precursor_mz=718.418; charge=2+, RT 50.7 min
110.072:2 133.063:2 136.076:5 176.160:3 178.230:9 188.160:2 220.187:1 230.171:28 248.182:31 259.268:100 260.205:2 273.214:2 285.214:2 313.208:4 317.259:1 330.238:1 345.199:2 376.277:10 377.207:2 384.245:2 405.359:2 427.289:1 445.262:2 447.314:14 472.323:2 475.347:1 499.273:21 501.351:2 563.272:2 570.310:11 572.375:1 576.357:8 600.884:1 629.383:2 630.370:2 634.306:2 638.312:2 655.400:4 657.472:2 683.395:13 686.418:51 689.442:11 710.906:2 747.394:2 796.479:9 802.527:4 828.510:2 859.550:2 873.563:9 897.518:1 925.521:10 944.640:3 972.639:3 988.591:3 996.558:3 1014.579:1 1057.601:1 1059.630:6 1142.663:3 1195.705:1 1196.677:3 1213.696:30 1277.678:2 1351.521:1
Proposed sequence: (tmt)-M(ox)ADAILEAK(tmt)
Estimated confidence: 0.99
Alternatives: none close
Modified residues: a TMT 6/10/11-plex tag on the N-terminus, oxidation on M1 and a TMT 6/10/11-plex tag on K9
Molecular formula: C57[13C]8H112N12[15N]2O19S
Theoretical neutral mass: 1434.8158 Da
Share of listed intensity explained: 47%
Cleavages seen: 8 of 8
From protein: Small ribosomal subunit protein uS2 (rpsB, P21464)
Residues: 217-225
Protein's organism: Bacillus subtilis
Annotated peaks:
* 230.171 = intact tag
* 376.277 = y1
* 377.207 = b1
* 384.245 = b2-CH4SO
* 447.314 = y2
* 499.273 = b3-CH4SO
* 563.272 = b3
* 570.310 = b4-CH4SO
* 576.357 = y3
* 634.306 = b4
* 683.395 = b5-CH4SO
* 686.418 = precursor-CH4SO++
* 689.442 = y4
* 747.394 = b5
* 796.479 = b6-CH4SO
* 802.527 = y5
* 873.563 = y6
* 925.521 = b7-CH4SO
* 988.591 = y7
* 996.558 = b8-CH4SO
* 1059.630 = y8

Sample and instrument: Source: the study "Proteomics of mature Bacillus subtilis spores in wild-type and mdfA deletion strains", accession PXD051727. Sample from Bacillus subtilis PY79. Conditions of this sample: strain: PY79; material: mature spores; extract: high pH reversed-phase peptide fraction; fraction: 8. Proteolysis: trypsin. Which instrument? Orbitrap Fusion.